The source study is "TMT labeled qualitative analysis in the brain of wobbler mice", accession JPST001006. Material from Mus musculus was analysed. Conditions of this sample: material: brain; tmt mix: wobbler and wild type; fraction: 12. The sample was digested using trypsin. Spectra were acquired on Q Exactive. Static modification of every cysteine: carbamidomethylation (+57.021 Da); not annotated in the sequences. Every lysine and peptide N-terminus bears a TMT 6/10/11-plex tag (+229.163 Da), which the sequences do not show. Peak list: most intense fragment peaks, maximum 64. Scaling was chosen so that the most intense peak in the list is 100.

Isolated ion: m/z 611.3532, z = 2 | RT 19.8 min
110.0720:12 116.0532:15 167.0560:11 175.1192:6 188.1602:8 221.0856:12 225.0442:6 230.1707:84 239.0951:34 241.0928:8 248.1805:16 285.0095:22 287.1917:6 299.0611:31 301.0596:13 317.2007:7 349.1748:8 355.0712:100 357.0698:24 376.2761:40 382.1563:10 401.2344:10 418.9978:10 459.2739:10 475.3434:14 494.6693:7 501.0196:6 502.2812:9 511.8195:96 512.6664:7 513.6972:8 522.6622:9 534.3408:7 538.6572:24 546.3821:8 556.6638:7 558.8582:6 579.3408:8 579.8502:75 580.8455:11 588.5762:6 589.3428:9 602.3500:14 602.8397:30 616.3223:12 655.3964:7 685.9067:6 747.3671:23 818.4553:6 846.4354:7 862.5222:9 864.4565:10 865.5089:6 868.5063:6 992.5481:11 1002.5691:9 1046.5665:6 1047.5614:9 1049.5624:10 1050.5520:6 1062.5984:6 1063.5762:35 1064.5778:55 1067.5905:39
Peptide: GNTNMVK (0.90)
Elemental formula: C46[13C]8H94N12[15N]2O15S
Precursor mass error: -2.8 ppm
Cleavages seen: 6 of 6
Precursor neutral mass: 1220.692 Da
Order not shown by the fragments: none
Peak assignments: 230.1707 (whole tag) | 376.2761 (y1) | 602.8397 (precursor-NH3²⁺) | 747.3671 (b5) | 602.3500 (precursor-H2O²⁺) | 475.3434 (y2) | 616.3223 (b4) | 401.2344 (b2) | 502.2812 (b3) | 846.4354 (b6) | 287.1917 (b1)